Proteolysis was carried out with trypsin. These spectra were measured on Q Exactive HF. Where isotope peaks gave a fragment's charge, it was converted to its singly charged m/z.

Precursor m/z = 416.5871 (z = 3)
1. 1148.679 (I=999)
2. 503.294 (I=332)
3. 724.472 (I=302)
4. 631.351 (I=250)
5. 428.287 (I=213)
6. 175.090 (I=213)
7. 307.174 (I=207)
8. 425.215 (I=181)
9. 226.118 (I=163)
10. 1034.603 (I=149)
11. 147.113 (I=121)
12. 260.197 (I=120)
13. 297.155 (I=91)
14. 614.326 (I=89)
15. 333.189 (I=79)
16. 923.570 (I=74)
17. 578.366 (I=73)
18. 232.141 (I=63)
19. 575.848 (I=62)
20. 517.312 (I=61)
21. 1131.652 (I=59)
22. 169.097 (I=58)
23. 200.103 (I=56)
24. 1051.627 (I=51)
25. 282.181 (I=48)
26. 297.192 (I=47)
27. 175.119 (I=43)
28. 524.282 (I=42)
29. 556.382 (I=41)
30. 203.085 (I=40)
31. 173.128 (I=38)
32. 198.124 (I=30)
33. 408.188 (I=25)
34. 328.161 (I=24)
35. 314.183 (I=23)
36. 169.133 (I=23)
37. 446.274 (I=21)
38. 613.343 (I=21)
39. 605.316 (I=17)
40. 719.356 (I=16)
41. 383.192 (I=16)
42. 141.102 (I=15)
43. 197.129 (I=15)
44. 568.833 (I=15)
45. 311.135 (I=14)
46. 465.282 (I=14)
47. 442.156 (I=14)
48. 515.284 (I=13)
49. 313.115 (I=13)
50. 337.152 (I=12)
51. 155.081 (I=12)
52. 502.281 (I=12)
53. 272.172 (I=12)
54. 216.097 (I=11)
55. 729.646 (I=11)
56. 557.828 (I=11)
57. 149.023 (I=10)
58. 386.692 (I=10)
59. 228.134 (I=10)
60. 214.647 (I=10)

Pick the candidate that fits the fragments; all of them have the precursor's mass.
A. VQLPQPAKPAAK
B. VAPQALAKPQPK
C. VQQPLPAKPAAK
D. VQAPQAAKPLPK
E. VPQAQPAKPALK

Best fit: E

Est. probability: 99%
Labelled peaks: {"int(PA-28)": 141.102, "y1": 147.113, "int(PA)": 169.097, "a2": 169.133, "b2": 197.129, "int(PQ-28)": 198.124, "int(QA)": 200.103, "y4^2": 214.647, "int(PQ)": 226.118, "y2": 260.197, "int(PAL)": 282.181, "int(PQA)": 297.155, "a3": 297.192, "b3-18": 307.174, "int(QAQ)": 328.161, "int(PQAQ)": 425.215, "y4": 428.287, "int(PAKPA)": 465.282, "b5": 524.282, "y5": 556.382, "int(PAKPAL)": 578.366, "y7": 724.472, "y9": 923.570, "y10-17": 1034.603, "y10": 1051.627, "y11-17": 1131.652, "y11": 1148.679}